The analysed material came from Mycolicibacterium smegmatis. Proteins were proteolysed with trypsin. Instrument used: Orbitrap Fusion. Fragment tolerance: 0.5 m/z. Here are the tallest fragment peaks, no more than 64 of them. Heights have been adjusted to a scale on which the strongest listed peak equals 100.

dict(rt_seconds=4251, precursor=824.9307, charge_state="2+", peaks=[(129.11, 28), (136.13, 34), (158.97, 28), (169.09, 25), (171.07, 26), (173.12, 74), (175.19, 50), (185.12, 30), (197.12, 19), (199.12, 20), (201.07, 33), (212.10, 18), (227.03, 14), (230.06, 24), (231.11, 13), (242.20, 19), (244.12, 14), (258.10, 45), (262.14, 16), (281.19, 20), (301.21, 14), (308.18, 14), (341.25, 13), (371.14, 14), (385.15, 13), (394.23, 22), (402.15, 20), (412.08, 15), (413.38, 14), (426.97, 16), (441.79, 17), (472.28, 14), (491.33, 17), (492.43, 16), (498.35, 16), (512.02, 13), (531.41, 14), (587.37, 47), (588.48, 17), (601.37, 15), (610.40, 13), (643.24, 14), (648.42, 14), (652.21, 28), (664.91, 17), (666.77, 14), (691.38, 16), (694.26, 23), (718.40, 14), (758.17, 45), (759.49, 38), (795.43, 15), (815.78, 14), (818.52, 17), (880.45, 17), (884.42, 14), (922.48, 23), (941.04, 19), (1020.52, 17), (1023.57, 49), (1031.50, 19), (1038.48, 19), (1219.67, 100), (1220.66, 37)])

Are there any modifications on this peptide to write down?
Nope.

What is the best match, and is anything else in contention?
{"SIGATPVTYGDGLLER": "99%"}

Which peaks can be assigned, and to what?
136.13 = imm Y; 173.12 = a2; 175.19 = y1; 201.07 = b2; 258.10 = b3; 301.21 = a4; 587.37 = y5; 588.48 = y5+i; 610.40 = y11^2; 759.49 = y7; 922.48 = y8; 1023.57 = y9; 1219.67 = y11; 1220.66 = y11+i

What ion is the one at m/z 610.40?
mz=610.40; ion=y11^2; description=the last 11 residues (PVTYGDGLLER), charge 2+

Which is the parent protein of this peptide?
Oxidoreductase (MSMEG_6747, A0R717), residues 183 to 198.